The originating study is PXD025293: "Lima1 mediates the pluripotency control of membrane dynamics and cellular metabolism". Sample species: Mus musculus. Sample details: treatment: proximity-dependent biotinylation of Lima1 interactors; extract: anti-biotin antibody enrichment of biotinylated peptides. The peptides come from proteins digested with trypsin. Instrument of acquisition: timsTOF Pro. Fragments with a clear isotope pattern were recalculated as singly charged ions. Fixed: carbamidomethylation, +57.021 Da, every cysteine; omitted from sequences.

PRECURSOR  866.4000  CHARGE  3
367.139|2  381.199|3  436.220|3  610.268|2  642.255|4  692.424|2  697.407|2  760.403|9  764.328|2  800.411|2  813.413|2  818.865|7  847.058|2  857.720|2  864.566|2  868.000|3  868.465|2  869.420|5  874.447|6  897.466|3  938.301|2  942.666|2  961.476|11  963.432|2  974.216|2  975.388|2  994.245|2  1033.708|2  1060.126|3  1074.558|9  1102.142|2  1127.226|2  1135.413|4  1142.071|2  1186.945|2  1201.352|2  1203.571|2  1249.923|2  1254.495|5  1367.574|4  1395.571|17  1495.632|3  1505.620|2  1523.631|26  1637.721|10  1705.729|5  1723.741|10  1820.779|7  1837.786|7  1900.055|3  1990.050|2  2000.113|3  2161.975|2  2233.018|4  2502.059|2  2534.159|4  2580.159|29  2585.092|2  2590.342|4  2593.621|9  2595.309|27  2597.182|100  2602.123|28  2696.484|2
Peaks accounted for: 436.220 -> y4 | 760.403 -> y7 | 874.447 -> y8 | 961.476 -> y9 | 1074.558 -> y10 | 869.420 -> y15²⁺ | 975.388 -> b8 | 1135.413 -> b9 | 1395.571 -> b11 | 1523.631 -> b12 | 818.865 -> b13²⁺ | 1723.741 -> b14 | 1837.786 -> b15 | 2161.975 -> b18 | 2233.018 -> b19 | 1505.620 -> b12-H2O | 1705.729 -> b14-H2O | 1820.779 -> b15-NH3 | 1367.574 -> a11 | 1495.632 -> a12 | 2597.182 -> precursor | 367.139 -> HND internal
Candidate: DLENHHNDCFIQLSNPNIAAM[+15.9949]K 0.90
PTMs: oxidation on M21
Mass error: -0.6 ppm
Explained intensity: 57%
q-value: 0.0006
Source protein: Uridine phosphorylase 1 (Upp1, P52624)